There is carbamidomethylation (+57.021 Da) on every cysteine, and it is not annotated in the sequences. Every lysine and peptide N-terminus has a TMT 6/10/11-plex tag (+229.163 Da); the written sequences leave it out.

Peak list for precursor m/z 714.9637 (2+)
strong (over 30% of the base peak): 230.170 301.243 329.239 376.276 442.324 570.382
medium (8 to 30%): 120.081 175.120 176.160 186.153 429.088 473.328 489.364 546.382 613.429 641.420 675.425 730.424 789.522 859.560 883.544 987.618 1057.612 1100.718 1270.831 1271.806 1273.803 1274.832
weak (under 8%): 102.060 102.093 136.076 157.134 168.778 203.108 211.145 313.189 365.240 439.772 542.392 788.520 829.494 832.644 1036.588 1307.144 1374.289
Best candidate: VLQALEGLK (confident)
Elemental formula: C60[13C]8H119N13[15N]2O17 | Error: +0.8 ppm | Backbone bonds with an ion: 8 of 8 | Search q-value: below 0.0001 | Order not fixed by the main ion series: none
Peak assignments: 230.170 is intact tag, 301.243 is a1, 313.189 is internal LQA, 329.239 is b1, 376.276 is y1, 442.324 is b2, 489.364 is y2, 542.392 is a3, 546.382 is y3, 570.382 is b3, 641.420 is b4, 675.425 is y4, 883.544 is b6

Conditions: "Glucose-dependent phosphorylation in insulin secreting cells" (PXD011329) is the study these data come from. The analysed material came from Rattus norvegicus. The enzyme used for digestion was trypsin. What were the spectra measured on? LTQ Orbitrap Elite.